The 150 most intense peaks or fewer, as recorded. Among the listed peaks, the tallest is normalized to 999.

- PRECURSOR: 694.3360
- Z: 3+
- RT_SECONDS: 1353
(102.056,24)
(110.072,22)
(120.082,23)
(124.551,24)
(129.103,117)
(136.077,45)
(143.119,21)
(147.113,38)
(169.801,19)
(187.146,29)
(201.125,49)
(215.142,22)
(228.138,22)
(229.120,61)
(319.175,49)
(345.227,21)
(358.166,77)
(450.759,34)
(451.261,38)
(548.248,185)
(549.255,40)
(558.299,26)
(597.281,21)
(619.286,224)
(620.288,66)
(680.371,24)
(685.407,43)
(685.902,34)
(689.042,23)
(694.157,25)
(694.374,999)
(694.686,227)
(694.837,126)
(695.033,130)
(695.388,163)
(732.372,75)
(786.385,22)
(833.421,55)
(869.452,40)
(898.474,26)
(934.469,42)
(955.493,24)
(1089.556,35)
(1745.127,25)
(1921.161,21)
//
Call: LDEVTGGSPYGATTIAGGDGSR
Estimated confidence: 0.90
Modified residues: none
Mass error: +7.3 ppm
Protein: NAD(P)H dehydrogenase (quinone) (C3Y92_00660, A0A4P6HL79)
Neutral mass: 2079.986 Da
Order taken from the database: L1-D2, V4-A12, G17-D19, G20-R22
Peak identities: immonium E (102.06) | immonium Y (136.08) | internal TI-CO (187.15) | a2 (201.13) | internal TI (215.14) | b2 (229.12) | y3 (319.18) | b3 (358.17) | y6 (548.25) | y6 13C (549.26) | y7 (619.29) | y7 13C (620.29) | y8 (732.37) | y9 (833.42) | y10 (934.47)

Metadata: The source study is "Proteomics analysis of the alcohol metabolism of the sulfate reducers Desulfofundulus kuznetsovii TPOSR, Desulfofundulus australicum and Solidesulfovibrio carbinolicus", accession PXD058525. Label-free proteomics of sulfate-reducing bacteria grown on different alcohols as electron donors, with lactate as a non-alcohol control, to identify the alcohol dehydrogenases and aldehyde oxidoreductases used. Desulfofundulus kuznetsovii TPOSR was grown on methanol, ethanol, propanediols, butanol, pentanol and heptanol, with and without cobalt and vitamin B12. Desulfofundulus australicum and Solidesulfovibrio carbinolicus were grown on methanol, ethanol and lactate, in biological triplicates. Sample conditions: material: cells; genotype: wild type; treatment: electron donor: ethanol; dose: 20 mM; medium: sulfate basal medium with cobalt and vitamin B12; time: mid-exponential phase. The protease used was trypsin. Fragmentation by HCD; spectra measured on Orbitrap Exploris 480.